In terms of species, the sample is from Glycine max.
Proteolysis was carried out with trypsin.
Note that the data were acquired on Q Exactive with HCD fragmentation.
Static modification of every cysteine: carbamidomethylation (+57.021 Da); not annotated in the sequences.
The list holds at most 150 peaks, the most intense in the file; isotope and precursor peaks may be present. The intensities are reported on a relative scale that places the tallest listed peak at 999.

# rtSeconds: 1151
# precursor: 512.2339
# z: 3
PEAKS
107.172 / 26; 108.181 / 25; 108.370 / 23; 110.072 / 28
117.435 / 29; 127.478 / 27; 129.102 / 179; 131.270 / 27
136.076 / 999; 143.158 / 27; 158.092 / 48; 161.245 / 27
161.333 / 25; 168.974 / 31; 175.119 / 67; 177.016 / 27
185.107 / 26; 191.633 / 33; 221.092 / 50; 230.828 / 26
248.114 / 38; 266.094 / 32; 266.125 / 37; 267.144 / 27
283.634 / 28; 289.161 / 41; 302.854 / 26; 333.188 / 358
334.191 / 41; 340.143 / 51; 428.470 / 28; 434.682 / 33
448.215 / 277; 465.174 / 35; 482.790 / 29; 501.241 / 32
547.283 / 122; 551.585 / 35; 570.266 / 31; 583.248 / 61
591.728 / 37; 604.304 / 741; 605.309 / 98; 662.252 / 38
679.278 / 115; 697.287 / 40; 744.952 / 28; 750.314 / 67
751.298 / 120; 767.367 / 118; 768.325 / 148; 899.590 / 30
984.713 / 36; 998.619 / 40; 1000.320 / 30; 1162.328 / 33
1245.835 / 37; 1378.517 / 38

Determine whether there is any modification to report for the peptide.
Modifications to report: none.

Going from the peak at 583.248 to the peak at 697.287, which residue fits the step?
Spacing 114.039 -> asparagine (N), residue mass 114.043.

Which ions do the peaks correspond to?
| m/z | ion |
|---|---|
| 110.07 | imm(H) |
| 136.08 | imm(Y) |
| 158.09 | y1-NH3 |
| 175.12 | y1 |
| 221.09 | YG internal |
| 248.11 | b2-H2O |
| 266.13 | b2 |
| 333.19 | y3 |
| 334.19 | y3 isotope |
| 340.14 | b6-H2O^2 |
| 448.22 | y4 |
| 465.17 | b4-NH3 |
| 547.28 | y5 |
| 583.25 | b5 |
| 604.30 | y6 |
| 605.31 | y6 isotope |
| 679.28 | b6-H2O |
| 697.29 | b6 |
| 750.31 | b7-H2O |
| 751.30 | b7-NH3 |
| 767.37 | y7 |
| 768.33 | b7 |

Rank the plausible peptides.
QHDTTNAYGVDTGR, 0.99